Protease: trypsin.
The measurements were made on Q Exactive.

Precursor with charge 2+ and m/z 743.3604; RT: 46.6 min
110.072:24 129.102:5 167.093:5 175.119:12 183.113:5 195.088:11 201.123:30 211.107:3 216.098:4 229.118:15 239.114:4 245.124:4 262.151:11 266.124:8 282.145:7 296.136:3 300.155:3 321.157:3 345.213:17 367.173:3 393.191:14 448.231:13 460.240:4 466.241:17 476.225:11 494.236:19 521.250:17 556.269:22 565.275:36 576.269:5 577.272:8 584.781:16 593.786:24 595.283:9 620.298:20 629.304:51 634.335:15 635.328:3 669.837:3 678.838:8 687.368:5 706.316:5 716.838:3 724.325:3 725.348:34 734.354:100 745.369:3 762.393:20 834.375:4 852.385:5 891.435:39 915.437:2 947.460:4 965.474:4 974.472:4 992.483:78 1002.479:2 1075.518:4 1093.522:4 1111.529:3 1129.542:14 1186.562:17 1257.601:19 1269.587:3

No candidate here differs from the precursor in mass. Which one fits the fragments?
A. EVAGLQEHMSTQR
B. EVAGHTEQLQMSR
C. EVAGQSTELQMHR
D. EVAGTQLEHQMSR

The answer is B.

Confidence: almost certain, 99%
Interpreted peaks:
immonium H	110.07
int GH-CO	167.09
y1	175.12
int GH	195.09
a2	201.12
b2-H2O	211.11
b2	229.12
int HT	239.11
y2-NH3	245.12
y2	262.15
int AGH	266.12
b3-H2O	282.15
int GHT	296.14
b3	300.16
int AGHT	367.17
y3	393.19
a5	466.24
b5-H2O	476.23
b5	494.24
y4	521.25
y9-H2O(2+)	556.27
y9(2+)	565.28
b6-H2O	577.27
y10-H2O(2+)	584.78
y10(2+)	593.79
b6	595.28
y11-H2O(2+)	620.30
y11(2+)	629.30
y5	634.34
y12-H2O(2+)	669.84
y12(2+)	678.84
b7-H2O	706.32
b7	724.33
p-H2O(2+)	734.35
y6-NH3	745.37
y6	762.39
b8-H2O	834.38
b8	852.39
y7	891.44
b9-H2O	947.46
b9	965.47
y8-H2O	974.47
y8	992.48
b10-H2O	1075.52
b10	1093.52
y9-H2O	1111.53
y9	1129.54
y10	1186.56
y11	1257.60